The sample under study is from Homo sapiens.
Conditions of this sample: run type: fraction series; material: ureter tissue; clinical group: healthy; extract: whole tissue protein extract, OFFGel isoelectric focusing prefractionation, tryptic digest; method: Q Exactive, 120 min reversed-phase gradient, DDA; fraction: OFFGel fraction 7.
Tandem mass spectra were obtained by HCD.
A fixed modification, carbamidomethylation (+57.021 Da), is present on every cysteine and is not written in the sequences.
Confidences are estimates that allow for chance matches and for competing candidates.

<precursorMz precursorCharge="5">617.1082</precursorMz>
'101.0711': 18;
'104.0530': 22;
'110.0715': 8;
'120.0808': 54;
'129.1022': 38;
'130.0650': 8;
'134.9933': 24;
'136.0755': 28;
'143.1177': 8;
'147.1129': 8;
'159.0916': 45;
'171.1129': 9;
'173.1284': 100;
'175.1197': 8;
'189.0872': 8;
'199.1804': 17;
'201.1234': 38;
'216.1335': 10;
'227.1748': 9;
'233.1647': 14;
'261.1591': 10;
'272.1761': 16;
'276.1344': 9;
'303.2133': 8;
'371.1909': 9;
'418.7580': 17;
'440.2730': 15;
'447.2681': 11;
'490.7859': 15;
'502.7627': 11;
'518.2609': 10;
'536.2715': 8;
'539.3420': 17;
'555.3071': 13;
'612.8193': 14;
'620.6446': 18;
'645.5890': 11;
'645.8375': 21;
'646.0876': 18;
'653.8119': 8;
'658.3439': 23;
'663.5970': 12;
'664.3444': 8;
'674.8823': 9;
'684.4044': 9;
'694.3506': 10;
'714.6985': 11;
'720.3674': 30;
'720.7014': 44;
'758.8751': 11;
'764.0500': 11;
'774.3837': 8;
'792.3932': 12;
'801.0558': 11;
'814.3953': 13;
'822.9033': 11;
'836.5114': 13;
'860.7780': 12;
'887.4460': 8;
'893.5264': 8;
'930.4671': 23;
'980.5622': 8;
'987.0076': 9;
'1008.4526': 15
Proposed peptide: SLSTFQQMWISKQEYDESGPSIVHRK [confident]
PTMs: none | Formula: C136H209N37O43S | Calculated mass: 3080.5026 Da | Mass error: +0.7 ppm | Explained intensity: 73% | Precursor neutral mass: 3080.505 Da | Residues whose order the peaks leave open: S1-L2, S3-F5, S11-K12, P20-I22
Matched peaks:
147.1129,y(1)
303.2133,y(2)
440.2730,y(3)
539.3420,y(4)
836.5114,y(7)
418.7580,y(7)++
893.5264,y(8)
447.2681,y(8)++
980.5622,y(9)
490.7859,y(9)++
555.3071,y(10)++
612.8193,y(11)++
694.3506,y(12)++
758.8751,y(13)++
822.9033,y(14)++
930.4671,y(16)++
620.6446,y(16)+++
987.0076,y(17)++
658.3439,y(17)+++
720.3674,y(18)+++
764.0500,y(19)+++
201.1234,b(2)
536.2715,b(5)
792.3932,b(7)
129.1022,y(1)-H2O
814.3953,y(14)-NH3++
371.1909,b(4)-H2O
518.2609,b(5)-H2O
774.3837,b(7)-H2O
173.1284,a(2)
189.0872,ST internal
216.1335,SK internal
276.1344,FQ internal
101.0711,immonium Q
104.0530,immonium M
110.0715,immonium H
120.0808,immonium F
136.0755,immonium Y
159.0916,immonium W
720.7014,y(18)+++ iso1